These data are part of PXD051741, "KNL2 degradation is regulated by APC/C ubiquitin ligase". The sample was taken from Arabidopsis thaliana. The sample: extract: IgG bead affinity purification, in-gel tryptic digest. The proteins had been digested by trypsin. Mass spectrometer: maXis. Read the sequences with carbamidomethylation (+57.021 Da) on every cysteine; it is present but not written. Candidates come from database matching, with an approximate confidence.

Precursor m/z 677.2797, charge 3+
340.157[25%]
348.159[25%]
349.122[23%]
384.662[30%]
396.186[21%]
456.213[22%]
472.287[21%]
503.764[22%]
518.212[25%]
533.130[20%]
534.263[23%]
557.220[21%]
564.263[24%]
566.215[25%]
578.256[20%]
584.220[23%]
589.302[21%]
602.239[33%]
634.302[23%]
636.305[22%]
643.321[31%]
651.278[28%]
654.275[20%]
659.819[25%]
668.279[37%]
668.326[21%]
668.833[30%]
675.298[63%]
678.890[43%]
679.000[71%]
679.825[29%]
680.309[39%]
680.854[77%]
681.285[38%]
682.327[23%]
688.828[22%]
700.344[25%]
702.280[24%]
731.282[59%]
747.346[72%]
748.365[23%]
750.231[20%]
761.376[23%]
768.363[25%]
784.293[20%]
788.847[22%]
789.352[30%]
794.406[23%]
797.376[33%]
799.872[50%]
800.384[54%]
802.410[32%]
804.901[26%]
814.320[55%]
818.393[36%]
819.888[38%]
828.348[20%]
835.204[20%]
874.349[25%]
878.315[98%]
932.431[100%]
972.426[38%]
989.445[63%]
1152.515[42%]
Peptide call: KDNDEEM(+15.99)YGNADEQLDK, fairly confident
Mods: oxidation on M7
Molecular formula: C81H124N22O37S
Error: -2.3 ppm
Explained intensity: 32%
Measured neutral mass: 2028.817 Da
Assignments:
- b3-H2O, 340.157
- b5-H2O, 584.220
- b5, 602.239
- b6, 731.282
- y6, 747.346
- y7-H2O, 800.384
- b7-CH4SO, 814.320
- y7, 818.393
- b7, 878.315
- y8, 932.431
- y9-NH3, 972.426
- y9, 989.445
- y10, 1152.515